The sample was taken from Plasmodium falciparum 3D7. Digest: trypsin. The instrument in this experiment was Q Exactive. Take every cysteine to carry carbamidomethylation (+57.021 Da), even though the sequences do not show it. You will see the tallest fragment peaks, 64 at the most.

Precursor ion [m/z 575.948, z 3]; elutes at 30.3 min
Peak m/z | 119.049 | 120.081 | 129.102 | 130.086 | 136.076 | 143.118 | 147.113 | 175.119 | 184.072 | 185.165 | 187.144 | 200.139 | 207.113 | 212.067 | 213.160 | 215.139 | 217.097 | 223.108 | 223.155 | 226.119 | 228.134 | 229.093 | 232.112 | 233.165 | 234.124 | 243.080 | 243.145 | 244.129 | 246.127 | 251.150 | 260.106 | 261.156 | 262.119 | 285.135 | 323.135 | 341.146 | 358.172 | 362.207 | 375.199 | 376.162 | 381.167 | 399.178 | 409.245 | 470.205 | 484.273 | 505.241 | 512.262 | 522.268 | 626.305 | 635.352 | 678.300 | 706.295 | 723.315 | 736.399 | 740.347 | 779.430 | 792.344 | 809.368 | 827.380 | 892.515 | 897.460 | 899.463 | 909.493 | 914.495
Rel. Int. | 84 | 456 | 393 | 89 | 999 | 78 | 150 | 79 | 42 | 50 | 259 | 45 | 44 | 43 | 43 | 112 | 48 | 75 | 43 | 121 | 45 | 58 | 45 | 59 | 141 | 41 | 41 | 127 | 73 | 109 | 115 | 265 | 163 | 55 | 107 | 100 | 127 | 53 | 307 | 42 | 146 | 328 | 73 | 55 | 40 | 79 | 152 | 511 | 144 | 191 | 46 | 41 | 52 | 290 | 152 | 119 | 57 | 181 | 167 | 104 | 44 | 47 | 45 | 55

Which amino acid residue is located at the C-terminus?
Lysine, symbol K.

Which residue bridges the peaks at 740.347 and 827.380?
Gap 87.033: serine (S), residue mass 87.032.

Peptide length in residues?
It has 14 residues.

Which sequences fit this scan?
NFHLNNSYTLFNNK
Reliability: confident, 99%

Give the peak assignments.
{"136.076": "immonium Y", "522.268": "y4", "120.081": "immonium F", "129.102": "y1-H2O", "399.178": "b3", "375.199": "y3", "736.399": "y6", "261.156": "y2", "187.144": "internal TL-CO", "635.352": "y5", "809.368": "b7-H2O", "827.380": "b7", "262.119": "b2", "512.262": "b4", "740.347": "b6", "147.113": "y1", "381.167": "b3-H2O", "626.305": "b5", "234.124": "a2", "358.172": "y3-NH3", "244.129": "y2-NH3", "215.139": "internal TL", "251.150": "internal HL", "130.086": "y1-NH3", "505.241": "y4-NH3", "229.093": "internal NN", "285.135": "internal FH", "362.207": "internal TLF", "723.315": "b6-NH3", "899.463": "y7", "228.134": "internal LN", "200.139": "internal LN-CO", "223.155": "internal HL-CO", "376.162": "internal FNN", "243.145": "y2-H2O"}

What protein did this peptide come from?
HP12 protein homolog, putative (PF3D7_1432800, Q8ILD4), residues 447 to 460.